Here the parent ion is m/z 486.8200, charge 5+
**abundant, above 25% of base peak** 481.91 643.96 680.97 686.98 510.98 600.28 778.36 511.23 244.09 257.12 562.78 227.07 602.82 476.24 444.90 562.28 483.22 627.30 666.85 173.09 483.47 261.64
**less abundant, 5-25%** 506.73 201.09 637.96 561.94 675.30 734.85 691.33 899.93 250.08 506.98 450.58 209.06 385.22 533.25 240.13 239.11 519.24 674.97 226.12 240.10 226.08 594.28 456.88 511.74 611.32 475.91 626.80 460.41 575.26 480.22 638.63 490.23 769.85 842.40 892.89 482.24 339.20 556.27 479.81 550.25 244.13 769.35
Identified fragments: y2 (257.12), y3 (385.22), y4++ (261.64), y9++ (562.28), y10++ (626.80), y11++ (691.33), y12++ (734.85), y12+++ (490.23), y13++ (778.36), y13+++ (519.24), y14++ (842.40), y14+++ (561.94), y15++ (899.93), y15+++ (600.28), y16+++ (643.96), y17+++ (686.98), b2 (244.09), y2-H2O (239.11), y13-H2O++ (769.35), y13-NH3++ (769.85), b2-H2O (226.08), b2-NH3 (227.07), internal AE-CO (173.09), internal AE (201.09), internal DK (244.13), y9++ iso1 (562.78)
Proposed peptide: DQGAEMDKSSQ(+0.98)ETQRSEHKTH 55% or DQGAEMDKSSQETQ(+0.98)RSEHKTH 40%
Protein match: Perilipin-2 (PLIN2, Q99541)
Protein positions: 417-437
Precursor neutral mass: 2429.064 Da

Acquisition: The sample under study is from Homo sapiens. The study asks whether peptides from dietary cow's milk proteins pass into human breast milk. Breast milk from mothers drinking a cup of bovine milk daily was compared, in blinded assays, with milk from mothers on a strict dairy-free diet, using LC-MS/MS peptide identification alongside Western blot and ELISA. Recorded for this sample: material: breast milk. The peptide ions were fragmented by HCD.